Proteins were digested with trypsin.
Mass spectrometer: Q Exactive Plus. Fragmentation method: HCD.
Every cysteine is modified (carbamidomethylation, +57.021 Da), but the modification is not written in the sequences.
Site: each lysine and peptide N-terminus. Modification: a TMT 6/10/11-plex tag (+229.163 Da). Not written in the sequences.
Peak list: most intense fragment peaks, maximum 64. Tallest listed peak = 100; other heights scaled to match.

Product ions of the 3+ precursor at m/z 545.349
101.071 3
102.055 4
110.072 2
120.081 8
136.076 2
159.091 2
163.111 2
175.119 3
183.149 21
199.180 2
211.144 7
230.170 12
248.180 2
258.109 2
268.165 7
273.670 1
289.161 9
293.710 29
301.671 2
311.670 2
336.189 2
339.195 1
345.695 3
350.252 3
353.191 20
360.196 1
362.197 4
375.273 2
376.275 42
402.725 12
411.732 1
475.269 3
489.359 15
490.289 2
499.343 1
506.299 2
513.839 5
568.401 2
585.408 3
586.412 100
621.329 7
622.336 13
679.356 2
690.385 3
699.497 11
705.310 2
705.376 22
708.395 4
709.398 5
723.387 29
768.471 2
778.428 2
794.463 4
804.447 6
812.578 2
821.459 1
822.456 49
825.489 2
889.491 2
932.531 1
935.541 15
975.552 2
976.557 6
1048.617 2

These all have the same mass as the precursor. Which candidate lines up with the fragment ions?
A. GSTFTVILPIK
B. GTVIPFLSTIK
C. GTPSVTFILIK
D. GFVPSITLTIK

(A)
Per candidate, the matched b and y ions number 13 for A, 2 for B, 2 for C and 2 for D.

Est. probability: 0.99
Fragment annotation: 376.275: y1 +K; 489.359: y2 +I; 586.412: y3 +P; 293.710: y3++; 699.497: y4 +L; 350.252: y4++; 812.578: y5 +I; 475.269: b3 +GST; 622.336: b4 +F; 723.387: b5 +T; 822.456: b6 +V; 935.541: b7 +I; 1048.617: b8 +L; 568.401: y3-H2O; 705.376: b5-H2O; 804.447: b6-H2O; 794.463: a6; 183.149: internal-LP-CO; 211.144: internal-LP; 120.081: Imm-F; 230.170: cleaved tag